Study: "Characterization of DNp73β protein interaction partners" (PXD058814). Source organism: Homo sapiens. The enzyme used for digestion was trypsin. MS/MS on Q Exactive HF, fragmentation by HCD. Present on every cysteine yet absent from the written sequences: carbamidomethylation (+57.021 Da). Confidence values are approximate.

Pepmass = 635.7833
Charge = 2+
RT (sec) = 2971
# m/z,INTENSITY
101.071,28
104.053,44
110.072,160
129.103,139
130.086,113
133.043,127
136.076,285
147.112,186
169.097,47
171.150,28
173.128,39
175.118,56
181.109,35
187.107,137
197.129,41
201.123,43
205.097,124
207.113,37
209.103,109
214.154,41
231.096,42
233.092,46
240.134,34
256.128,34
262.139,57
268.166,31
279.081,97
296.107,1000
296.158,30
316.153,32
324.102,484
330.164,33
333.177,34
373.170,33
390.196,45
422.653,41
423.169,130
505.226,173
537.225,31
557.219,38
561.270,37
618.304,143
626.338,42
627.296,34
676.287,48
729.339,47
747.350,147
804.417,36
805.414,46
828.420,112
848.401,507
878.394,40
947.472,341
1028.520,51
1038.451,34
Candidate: CYVTEIDQDK
ID confidence: 99%
PTMs: only the fixed ones; Mass error: -2.1 ppm; Share of listed intensity explained: 70%; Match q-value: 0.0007; Organism: Homo sapiens; Peptide ends: one end was not made by the enzyme
Ion assignments:
296.107  a2+
848.401  y7+
324.102  b2+
947.472  y8+
136.076  immonium Y
147.112  y1+
505.226  y4+
747.350  y6+
618.304  y5+
129.103  y1-H2O+
423.169  b3+
133.043  a1+
130.086  y1-NH3+
262.139  y2+
729.339  y6-H2O+
390.196  y3+
201.123  int VT
231.096  int TE
173.128  int VT-CO
330.164  int VTE
373.170  y3-NH3+
101.071  immonium Q